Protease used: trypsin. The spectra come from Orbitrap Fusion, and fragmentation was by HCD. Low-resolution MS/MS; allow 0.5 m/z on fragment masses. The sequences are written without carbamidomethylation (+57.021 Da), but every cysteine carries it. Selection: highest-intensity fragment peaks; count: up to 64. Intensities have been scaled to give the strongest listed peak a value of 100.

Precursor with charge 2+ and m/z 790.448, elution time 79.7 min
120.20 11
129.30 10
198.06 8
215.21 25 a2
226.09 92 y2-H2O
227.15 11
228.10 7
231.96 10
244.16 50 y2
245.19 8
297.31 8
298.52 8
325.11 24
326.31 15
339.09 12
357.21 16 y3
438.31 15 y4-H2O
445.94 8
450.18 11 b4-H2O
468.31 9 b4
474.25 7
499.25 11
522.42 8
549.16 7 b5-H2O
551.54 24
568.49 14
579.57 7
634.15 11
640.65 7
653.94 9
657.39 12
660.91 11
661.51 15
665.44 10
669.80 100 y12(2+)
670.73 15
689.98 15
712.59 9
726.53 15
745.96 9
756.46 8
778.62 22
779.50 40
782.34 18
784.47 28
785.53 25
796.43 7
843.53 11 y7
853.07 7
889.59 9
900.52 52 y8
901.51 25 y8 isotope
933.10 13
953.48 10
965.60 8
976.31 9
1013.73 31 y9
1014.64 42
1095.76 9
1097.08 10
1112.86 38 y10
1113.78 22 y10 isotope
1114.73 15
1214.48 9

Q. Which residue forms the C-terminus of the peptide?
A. Lysine [K].

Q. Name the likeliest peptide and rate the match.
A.
1. ELPQVLGQMQVLPK, probability 0.99